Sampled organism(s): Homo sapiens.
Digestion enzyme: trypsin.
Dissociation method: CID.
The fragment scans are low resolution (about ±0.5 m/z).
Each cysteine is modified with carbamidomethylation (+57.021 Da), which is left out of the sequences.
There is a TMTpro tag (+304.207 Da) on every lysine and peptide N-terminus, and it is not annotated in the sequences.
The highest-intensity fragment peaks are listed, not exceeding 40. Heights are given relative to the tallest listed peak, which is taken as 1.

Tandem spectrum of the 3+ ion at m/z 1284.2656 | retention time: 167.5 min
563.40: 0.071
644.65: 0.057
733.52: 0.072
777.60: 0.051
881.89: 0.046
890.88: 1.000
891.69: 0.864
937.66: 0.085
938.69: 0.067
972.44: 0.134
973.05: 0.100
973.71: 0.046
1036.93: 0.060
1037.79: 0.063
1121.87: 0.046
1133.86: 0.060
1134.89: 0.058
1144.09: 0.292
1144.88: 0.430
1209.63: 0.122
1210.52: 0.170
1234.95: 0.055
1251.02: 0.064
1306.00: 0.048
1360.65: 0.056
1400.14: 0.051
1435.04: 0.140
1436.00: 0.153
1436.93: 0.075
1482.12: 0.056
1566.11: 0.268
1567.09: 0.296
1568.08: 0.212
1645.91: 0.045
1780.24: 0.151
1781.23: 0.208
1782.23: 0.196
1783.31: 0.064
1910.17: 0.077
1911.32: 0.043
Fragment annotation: [(563.40, "y5"), (644.65, "y6-H2O"), (733.52, "y7"), (777.60, "b5"), (881.89, "y17-H2O++"), (890.88, "y17++ or b6"), (937.66, "y9"), (972.44, "y18++"), (1036.93, "b17++"), (1037.79, "y19++"), (1121.87, "y11"), (1234.95, "b10"), (1306.00, "b11"), (1400.14, "y13"), (1435.04, "b12"), (1436.00, "b12 13C"), (1566.11, "b13"), (1567.09, "b13 13C"), (1780.24, "y17")]
ID: AGCALLGGETAEMPDMYPPGEYDLAGFAVGAMER [highly likely]
Modifications: only the fixed ones
Molecular formula: C161[13C]7H257N39[15N]2O54S4
Calculated mass: 3849.7683 Da
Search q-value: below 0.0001
Residues the ladder does not order: A1-L5, L6-T10, P14-D15, P18-E21, Y22-D23, L24-A25, G26-F27, A28-V29, G30-R34